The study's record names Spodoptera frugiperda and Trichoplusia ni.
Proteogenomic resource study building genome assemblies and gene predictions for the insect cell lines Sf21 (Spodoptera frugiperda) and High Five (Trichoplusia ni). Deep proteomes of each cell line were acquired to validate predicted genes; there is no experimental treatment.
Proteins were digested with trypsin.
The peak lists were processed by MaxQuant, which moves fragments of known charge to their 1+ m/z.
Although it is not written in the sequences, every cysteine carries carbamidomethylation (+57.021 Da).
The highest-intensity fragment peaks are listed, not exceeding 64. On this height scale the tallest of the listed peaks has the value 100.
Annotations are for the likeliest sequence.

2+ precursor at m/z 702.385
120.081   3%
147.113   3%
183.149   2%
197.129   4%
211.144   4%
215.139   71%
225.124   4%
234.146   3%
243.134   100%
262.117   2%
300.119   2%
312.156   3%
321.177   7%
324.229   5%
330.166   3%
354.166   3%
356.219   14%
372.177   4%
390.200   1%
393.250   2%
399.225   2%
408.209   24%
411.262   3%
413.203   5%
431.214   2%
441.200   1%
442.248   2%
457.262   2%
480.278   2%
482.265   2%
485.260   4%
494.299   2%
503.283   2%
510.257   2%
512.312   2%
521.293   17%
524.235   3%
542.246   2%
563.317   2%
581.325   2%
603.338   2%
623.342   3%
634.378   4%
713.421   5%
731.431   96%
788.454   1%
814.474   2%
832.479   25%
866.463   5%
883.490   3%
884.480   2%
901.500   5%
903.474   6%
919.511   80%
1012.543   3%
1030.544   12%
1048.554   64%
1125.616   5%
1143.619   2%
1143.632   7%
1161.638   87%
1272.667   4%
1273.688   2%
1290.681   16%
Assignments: 147.11 = y1 | 234.15 = y2 | 321.18 = y3 | 408.21 = y4 | 521.29 = y5 | 634.38 = y6 | 731.43 = y7 | 832.48 = y8 | 919.51 = y9 | 1048.55 = y10 | 1161.64 = y11 | 581.33 = y11(2+) | 1290.68 = y12 | 243.13 = b2 | 356.22 = b3 | 485.26 = b4 | 390.20 = y4-H2O | 503.28 = y5-H2O | 713.42 = y7-H2O | 814.47 = y8-H2O | 901.50 = y9-H2O | 1030.54 = y10-H2O | 1143.63 = y11-H2O | 1272.67 = y12-H2O | 225.12 = b2-H2O | 215.14 = a2 | 183.15 = int PL-CO | 211.14 = int PL | 312.16 = int LES-H2O | 324.23 = int PLL | 330.17 = int LES | 354.17 = int ELE-H2O | 372.18 = int ELE | 399.23 = int STPL | 411.26 = int PLLS | 431.21 = int LEST
Peptide matches:
#1 IELESTPLLSSSK, probability 99%
Mods: none | Formula: C61H106N14O23 | Calculated mass: 1402.7555 Da | Cleavages seen: 12 of 12 | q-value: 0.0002 | Species: Trichoplusia ni | Stretches of unproven order: none